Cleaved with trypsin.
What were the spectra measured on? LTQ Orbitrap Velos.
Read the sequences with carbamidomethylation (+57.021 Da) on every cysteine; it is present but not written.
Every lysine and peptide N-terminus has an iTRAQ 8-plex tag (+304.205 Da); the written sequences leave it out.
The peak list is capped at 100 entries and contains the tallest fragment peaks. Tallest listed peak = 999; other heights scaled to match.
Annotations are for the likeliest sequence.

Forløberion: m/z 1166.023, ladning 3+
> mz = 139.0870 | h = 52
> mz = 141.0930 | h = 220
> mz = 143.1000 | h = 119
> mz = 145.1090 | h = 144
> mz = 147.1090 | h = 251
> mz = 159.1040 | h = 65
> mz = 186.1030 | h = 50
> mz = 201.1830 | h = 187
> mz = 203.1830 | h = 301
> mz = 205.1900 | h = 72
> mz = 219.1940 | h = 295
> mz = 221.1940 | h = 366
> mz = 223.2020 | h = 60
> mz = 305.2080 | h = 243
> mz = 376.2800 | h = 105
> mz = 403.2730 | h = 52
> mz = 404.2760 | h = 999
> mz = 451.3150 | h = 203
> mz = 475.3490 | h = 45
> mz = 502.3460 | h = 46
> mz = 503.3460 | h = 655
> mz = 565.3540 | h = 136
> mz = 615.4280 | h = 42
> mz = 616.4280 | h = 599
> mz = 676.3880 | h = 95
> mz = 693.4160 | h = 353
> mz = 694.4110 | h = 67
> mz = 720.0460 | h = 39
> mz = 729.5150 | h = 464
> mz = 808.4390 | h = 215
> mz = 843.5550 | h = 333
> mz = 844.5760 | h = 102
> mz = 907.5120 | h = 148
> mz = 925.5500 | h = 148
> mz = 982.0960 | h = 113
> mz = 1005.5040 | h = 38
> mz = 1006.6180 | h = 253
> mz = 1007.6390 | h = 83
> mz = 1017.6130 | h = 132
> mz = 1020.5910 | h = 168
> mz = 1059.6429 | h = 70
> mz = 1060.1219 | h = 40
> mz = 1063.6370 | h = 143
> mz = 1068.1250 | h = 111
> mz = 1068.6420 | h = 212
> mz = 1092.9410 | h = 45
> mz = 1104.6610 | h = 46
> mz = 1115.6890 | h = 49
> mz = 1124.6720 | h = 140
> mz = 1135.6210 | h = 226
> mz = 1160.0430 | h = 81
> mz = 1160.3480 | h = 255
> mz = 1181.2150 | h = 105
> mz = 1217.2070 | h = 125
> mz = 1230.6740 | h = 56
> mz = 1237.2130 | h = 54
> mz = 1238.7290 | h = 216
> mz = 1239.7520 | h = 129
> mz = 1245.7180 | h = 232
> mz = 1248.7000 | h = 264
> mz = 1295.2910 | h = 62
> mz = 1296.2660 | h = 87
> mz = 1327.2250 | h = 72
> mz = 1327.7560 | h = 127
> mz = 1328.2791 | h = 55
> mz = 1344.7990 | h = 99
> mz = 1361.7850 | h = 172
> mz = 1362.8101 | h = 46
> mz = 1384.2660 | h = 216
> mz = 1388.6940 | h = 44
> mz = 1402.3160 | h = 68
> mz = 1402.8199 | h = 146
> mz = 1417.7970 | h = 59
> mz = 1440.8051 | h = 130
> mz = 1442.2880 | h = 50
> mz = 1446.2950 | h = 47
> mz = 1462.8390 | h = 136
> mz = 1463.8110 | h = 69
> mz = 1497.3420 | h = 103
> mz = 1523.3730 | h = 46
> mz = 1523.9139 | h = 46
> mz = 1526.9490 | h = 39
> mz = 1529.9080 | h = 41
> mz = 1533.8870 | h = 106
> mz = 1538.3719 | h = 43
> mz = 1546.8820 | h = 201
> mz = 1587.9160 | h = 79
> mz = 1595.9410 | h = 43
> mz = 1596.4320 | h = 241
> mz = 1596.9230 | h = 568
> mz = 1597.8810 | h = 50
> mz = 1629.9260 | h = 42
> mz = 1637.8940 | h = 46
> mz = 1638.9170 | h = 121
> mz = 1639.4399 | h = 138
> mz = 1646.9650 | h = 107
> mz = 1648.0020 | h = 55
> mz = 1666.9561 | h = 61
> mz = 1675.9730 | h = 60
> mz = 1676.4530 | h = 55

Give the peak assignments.
cleaved tag at 305.2080; a1 at 376.2800; b1 at 404.2760; y1 at 451.3150; a2 at 475.3490; b2 at 503.3460; y2 at 565.3540; b3 at 616.4280; y3-NH3 at 676.3880; y3 at 693.4160; b4 at 729.5150; y4 at 808.4390; b5 at 843.5550; y5 at 907.5120; b12 2+ at 925.5500; b13 2+ at 982.0960; b6 at 1006.6180; b14 2+ at 1017.6130; y6 at 1020.5910; y14-H2O 2+ at 1059.6429; y14-NH3 2+ at 1060.1219; b7 at 1063.6370; b15 2+ at 1068.1250; y14 2+ at 1068.6420; b16 2+ at 1124.6720; y7 at 1135.6210; p-NH3 3+ at 1160.3480; b17 2+ at 1181.2150; y17 2+ at 1217.2070; y8-H2O at 1230.6740; y18-NH3 2+ at 1237.2130; b18 2+ at 1238.7290; y18 2+ at 1245.7180; y8 at 1248.7000; b20 2+ at 1344.7990; y9 at 1361.7850; y20 2+ at 1384.2660; b21 2+ at 1402.3160; b21 2+ M+1 at 1402.8199; b11 at 1417.7970; y21 2+ at 1440.8051; y10 at 1462.8390; y22 2+ at 1497.3420; b23 2+ at 1523.3730; y11 at 1533.8870; y23-NH3 2+ at 1538.3719; y23 2+ at 1546.8820; y12-NH3 at 1629.9260; y12 at 1646.9650

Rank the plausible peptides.
#1 VVLINYGPEAGKLATIIDIVDQNK (confidence 99%)

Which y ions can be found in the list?
y1, y2, y3, y4, y5, y6, y7, y8, y9, y10, y11, y12, y14, y17, y18, y20, y21, y22 and y23.

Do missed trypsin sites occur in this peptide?
Cleavage did not occur after K12; the total is 1.

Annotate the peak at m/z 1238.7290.
m/z 1238.7290: b18 2+, the first 18 residues (VVLINYGPEAGKLATIID), charge 2+.

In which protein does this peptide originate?
Large ribosomal subunit protein eL14 domain-containing protein (PTTT1_LOCUS45614, A0A8J9SEM6), residues 12 to 35.